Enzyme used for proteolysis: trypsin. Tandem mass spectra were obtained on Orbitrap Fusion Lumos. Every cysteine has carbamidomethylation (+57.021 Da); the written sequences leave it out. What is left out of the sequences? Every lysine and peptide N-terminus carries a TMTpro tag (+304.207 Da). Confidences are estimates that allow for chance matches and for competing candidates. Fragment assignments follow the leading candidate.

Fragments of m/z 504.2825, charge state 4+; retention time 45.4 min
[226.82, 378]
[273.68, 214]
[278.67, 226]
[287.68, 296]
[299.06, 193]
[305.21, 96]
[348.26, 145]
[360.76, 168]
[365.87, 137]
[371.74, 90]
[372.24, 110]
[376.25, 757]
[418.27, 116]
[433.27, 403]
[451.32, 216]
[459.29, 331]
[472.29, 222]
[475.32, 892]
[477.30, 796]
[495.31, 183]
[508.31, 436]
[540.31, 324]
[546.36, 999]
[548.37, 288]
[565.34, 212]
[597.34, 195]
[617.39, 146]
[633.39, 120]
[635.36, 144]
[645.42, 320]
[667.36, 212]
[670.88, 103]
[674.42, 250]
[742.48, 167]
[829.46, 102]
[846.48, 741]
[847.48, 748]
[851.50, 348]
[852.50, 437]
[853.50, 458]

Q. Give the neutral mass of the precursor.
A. 2013.101 Da, calculated as (m/z − 1.00728) × 4.

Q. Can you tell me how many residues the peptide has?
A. Its length is 13 residues.

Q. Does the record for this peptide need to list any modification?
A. Yes, record oxidation on M6 and oxidation on M9.

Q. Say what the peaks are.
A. 360.76 -> y3^2 +LKR, 418.27 -> y4^2 +D, 540.31 -> y6^2 +PM[Oxidation], 597.34 -> y7^2 +N, 376.25 -> b1 +A, 475.32 -> b2 +V, 546.36 -> b3 +A, 617.39 -> b4 +A, 674.42 -> b5 +G, 508.31 -> y6-64^2, 565.34 -> y7-64^2, 348.26 -> a1, 305.21 -> whole tag

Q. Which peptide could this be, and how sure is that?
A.
#1 AVAAGM[Oxidation]NPM[Oxidation]DLKR (99%)